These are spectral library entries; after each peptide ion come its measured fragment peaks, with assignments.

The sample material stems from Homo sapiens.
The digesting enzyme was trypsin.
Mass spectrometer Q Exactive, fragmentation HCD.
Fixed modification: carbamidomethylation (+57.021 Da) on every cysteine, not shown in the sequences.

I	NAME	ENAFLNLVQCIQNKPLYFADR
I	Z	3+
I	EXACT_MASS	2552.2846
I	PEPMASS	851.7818
m/z;height;Ion
881.47;1000;y7
990.01;657;y16^2
876.46;519;y14^2
297.12;511;b3-H2O
1046.55;472;y17^2
315.13;467;b3
876.96;461;b15-NH3^2
244.10;346;b2
226.08;331;b2-H2O
1038.52;329;
1130.72;317;
1251.67;313;y10
933.49;292;b16-NH3^2
826.92;286;y13^2
818.42;284;y13-NH3^2
175.12;282;y1
877.44;273;
444.19;253;b4-H2O
1652.80;253;y13
1277.53;251;
228.14;239;internal-LN
1123.61;232;y9
1524.75;224;y12
1131.71;224;
1120.18;223;
932.99;216;y15^2
1120.59;206;
508.25;183;y4
269.13;183;
763.39;181;y12^2 isotope
1009.54;180;y8
1059.46;165;
416.20;163;
981.49;163;y16-NH3^2
1038.02;162;
671.32;156;y5
784.41;155;y6
783.51;145;
399.18;141;
762.89;141;y12^2
$$$$
Match probability: 99%

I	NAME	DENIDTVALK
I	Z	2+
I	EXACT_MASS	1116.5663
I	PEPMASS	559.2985
m/z;height;Ion
86.10;1000;imm. L/I
217.08;581;a2
136.08;513;
129.10;457;y1-H2O
245.08;455;b2
646.38;449;y6
147.11;392;y1
770.48;319;
278.12;313;
88.04;255;a1
873.51;253;y8
84.08;234;imm. K-NH3
331.24;224;y3
359.12;197;b3
759.47;174;y7
87.06;164;imm. N
531.36;162;y5
260.20;156;y2
120.08;155;
130.09;154;y1-NH3
181.06;151;
102.06;145;imm. E
84.05;140;imm. E-H2O
385.75;133;
185.17;132;
110.07;125;
200.14;123;
143.12;122;internal-VA-CO
221.10;117;
955.57;111;
321.16;104;
159.10;104;
387.19;102;
199.08;97;
623.38;92;
874.51;84;
175.12;83;
226.12;78;
171.12;70;internal-VA
218.15;68;
$$$$
Match probability: 99%

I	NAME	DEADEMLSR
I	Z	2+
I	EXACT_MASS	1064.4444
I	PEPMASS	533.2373
m/z;height;Ion
217.08;1000;a2
245.08;892;b2
821.39;816;y7
86.10;687;imm. L/I
750.36;484;y6
635.33;396;y5
120.08;319;
506.28;291;y4
175.12;283;y1
102.06;259;imm. E
181.06;249;
699.43;221;
660.34;217;
129.10;202;
199.07;182;
375.24;181;y3
262.15;171;y2
316.12;163;b3
136.08;152;
88.04;152;a1
84.05;142;imm. E-H2O
173.09;133;internal-EA-CO
215.14;127;
187.07;123;internal-AD
851.46;118;
731.38;116;
823.38;116;
865.47;106;
650.37;105;
101.07;102;
84.08;100;
504.25;97;
110.07;91;
147.11;90;
201.09;90;internal-EA
104.05;86;imm. M
252.14;84;
187.15;83;
952.46;82;
197.13;81;
$$$$
Match probability: 99%

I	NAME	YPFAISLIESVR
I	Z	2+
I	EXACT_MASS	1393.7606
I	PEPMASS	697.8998
m/z;height;Ion
803.47;1000;y7
1114.59;873;
120.08;849;imm. F
987.60;727;y9
815.44;718;
985.55;678;
185.09;677;
136.08;626;imm. Y
916.56;602;y8
1134.68;573;y10
157.10;566;
914.51;543;
316.17;542;
1213.66;460;
233.13;444;a2
1135.65;438;
129.10;399;
413.21;394;
988.57;386;
261.12;356;b2
484.25;352;
217.14;336;
245.13;334;
284.16;332;
305.19;325;
258.13;318;
668.37;305;
603.35;292;y5
197.13;273;
169.14;257;
917.53;248;
479.23;240;b4
175.12;235;y1
159.09;227;
204.14;214;
616.35;213;y11^2
418.27;209;
266.15;188;
326.17;187;
110.07;181;
$$$$
Match probability: 99%